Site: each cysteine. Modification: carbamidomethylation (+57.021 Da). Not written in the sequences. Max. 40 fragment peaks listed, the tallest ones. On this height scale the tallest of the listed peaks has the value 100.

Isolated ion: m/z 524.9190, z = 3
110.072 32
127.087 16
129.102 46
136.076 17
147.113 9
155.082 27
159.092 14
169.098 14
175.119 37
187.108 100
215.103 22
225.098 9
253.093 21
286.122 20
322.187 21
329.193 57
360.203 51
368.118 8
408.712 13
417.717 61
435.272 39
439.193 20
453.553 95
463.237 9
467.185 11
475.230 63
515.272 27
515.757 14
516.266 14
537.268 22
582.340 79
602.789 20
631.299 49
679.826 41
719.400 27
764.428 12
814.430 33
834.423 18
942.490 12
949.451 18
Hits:
#1 DVPGMMQGGGKWPGR, 99%
Modifications: none
Molecular formula: C67H105N21O19S2
Calculated mass: 1571.7337 Da
Share of listed intensity explained: 48%
Cleavages seen: 10 of 14
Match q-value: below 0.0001
Order not shown by the fragments: D1-V2, P13-G14
Labelled peaks:
y1 175.119
y3 329.193
y4 515.272
y5 2+ 322.187
y8 814.430
y9 942.490
y10 2+ 537.268
y11 2+ 602.789
y12 2+ 631.299
y13 2+ 679.826
y13 3+ 453.553
b2 215.103
y9-NH3 2+ 463.237
a2 187.108
internal-PGM 286.122
imm. W 159.092

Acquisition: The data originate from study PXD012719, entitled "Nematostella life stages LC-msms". Source species: Nematostella vectensis. Proteins were digested with trypsin. Setup: Q Exactive, HCD.